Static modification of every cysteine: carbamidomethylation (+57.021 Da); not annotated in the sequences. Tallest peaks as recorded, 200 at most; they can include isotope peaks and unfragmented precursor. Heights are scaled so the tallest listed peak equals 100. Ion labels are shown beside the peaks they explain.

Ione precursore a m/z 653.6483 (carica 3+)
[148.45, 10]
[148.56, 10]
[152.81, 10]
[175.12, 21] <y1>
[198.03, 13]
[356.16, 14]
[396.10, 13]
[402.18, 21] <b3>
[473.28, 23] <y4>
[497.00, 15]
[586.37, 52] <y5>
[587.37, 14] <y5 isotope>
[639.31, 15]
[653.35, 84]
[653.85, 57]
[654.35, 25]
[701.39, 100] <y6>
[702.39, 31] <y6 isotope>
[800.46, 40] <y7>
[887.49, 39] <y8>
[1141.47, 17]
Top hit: YTHYMTSSTSVDLNLAR
Chance of being right: 90%
Molecular formula: C84H131N23O29S
Theoretical neutral mass: 1957.9204 Da
Precursor error: +1.4 ppm
Intensity explained: 55%
Cleavages seen: 7 of 16
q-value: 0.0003
Neutral mass: 1957.923 Da
Order taken from the database: Y1-H3, Y4-T9, N14-A16

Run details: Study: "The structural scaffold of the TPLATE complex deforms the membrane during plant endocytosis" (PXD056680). The biological source of the sample is Arabidopsis thaliana. Purified TPLATE complex crosslinked with DSSO in solution, reduced, alkylated, Trypsin/LysC digested; nanoLC on 50 cm μPAC C18 column, Orbitrap Fusion Lumos data-dependent acquisition with stepped HCD. The digest was prepared with trypsin.